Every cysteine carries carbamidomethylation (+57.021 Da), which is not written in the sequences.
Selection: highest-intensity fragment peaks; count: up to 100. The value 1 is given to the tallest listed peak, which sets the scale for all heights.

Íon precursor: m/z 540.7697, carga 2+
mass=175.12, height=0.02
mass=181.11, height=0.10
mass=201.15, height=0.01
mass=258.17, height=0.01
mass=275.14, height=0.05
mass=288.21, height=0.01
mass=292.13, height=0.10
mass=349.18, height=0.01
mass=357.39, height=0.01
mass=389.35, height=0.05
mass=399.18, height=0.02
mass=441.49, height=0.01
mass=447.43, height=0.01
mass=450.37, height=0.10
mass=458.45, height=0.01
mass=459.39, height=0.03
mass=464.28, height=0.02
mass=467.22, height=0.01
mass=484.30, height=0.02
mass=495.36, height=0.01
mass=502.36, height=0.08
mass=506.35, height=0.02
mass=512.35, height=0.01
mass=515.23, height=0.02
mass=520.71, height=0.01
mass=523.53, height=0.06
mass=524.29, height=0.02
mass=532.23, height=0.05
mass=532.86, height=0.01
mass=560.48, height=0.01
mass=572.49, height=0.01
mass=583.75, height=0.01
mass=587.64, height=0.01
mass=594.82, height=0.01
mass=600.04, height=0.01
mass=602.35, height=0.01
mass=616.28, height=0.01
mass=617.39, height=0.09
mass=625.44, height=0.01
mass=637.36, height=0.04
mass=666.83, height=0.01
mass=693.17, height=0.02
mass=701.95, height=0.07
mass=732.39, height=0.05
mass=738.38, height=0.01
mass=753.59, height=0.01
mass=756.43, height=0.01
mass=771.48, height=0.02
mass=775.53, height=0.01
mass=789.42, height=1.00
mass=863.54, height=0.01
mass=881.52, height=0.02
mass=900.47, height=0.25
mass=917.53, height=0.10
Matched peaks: 389.35 [y3 +TIR]; 502.36 [y4 +L]; 617.39 [y5 +D]; 732.39 [y6 +D]; 789.42 [y7 +G]; 917.53 [y8 +Q]; 459.39 [y8²⁺]; 292.13 [b2 +YQ]; 900.47 [y8-NH3]; 450.37 [y8-H2O²⁺]; 275.14 [b2-NH3]
Candidate: YQGDDLTIR
Posterior probability: 99%
Mods: none; Formula: C46H73N13O17; Theoretical neutral mass: 1079.5247 Da; Precursor error: +0.1 ppm; Intensity explained: 70%; Order not shown by the fragments: T7-R9

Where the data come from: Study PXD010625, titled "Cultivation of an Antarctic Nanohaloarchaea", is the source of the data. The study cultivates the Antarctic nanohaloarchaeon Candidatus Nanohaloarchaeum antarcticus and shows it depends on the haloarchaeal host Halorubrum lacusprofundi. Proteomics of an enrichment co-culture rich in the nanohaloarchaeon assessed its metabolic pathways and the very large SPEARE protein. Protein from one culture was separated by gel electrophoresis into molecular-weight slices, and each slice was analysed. Sample conditions: run type: fraction series; organism: Candidatus Nanohaloarchaeum antarcticus with Halorubrum lacusprofundi (enrichment co-culture); material: cells (whole cell protein extract); extract: SDS-PAGE gel slice, in-gel trypsin digest; fraction: gel slice 52-95 kDa. Cleaved with trypsin. MS instrument: Orbitrap Fusion Lumos. MS2 resolution: low (0.5 m/z tolerance).